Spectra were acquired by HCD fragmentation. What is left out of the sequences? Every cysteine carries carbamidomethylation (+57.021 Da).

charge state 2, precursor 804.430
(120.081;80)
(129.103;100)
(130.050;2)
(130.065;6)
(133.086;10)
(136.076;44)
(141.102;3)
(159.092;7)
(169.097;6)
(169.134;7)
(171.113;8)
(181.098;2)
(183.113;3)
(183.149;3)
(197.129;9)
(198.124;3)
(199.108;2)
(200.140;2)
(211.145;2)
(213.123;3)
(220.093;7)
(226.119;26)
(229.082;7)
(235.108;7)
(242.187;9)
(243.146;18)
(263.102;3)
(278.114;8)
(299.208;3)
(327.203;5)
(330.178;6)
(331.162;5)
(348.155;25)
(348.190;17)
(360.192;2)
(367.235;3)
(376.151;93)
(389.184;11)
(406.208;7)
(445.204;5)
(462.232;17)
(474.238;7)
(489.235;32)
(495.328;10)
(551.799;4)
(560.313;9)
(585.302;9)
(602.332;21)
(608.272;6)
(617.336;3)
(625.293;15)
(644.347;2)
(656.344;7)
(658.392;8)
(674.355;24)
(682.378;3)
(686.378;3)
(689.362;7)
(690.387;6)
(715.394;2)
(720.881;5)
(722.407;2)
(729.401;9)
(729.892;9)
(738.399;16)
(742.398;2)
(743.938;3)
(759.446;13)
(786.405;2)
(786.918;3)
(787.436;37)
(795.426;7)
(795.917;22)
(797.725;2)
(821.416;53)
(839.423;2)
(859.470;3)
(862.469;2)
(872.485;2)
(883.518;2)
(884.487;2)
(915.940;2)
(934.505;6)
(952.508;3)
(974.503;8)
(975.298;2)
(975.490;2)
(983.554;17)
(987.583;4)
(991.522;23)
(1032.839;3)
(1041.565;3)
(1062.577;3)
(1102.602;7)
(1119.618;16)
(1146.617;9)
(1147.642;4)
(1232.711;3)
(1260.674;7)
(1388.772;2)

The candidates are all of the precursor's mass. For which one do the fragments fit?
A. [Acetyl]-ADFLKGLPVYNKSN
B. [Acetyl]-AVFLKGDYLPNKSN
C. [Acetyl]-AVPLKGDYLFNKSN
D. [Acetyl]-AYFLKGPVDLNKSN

[Acetyl]-ADFLKGLPVYNKSN, option A.

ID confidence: 99%
Marked peaks: {"220.093": "y2", "348.190": "y3", "462.232": "y4", "625.293": "y5", "821.416": "y7", "934.505": "y8", "991.522": "y9", "1119.618": "y10", "560.313": "y10++", "1232.711": "y11", "690.387": "y12++", "229.082": "b2", "376.151": "b3", "489.235": "b4", "617.336": "b5", "674.355": "b6", "787.436": "b7", "884.487": "b8", "983.554": "b9", "1146.617": "b10", "1260.674": "b11", "1388.772": "b12", "738.399": "b13++", "330.178": "y3-H2O", "331.162": "y3-NH3", "445.204": "y4-NH3", "608.272": "y5-NH3", "974.503": "y9-NH3", "1102.602": "y10-NH3", "551.799": "y10-NH3++", "656.344": "b6-H2O", "686.378": "b12-NH3++", "729.401": "b13-H2O++", "729.892": "b13-NH3++", "348.155": "a3", "759.446": "a7", "795.426": "parent-H2O++", "795.917": "parent-NH3++", "169.134": "int. PV-CO", "171.113": "int. GL", "183.149": "int. LP-CO", "197.129": "int. PV", "211.145": "int. LP", "235.108": "int. DF-CO", "242.187": "int. LK", "243.146": "int. NK", "263.102": "int. DF", "278.114": "int. YN", "299.208": "int. LKG", "360.192": "int. PVY", "367.235": "int. GLPV", "406.208": "int. YNK", "474.238": "int. PVYN", "602.332": "int. PVYNK", "689.362": "int. PVYNKS", "120.081": "imm. F", "136.076": "imm. Y"}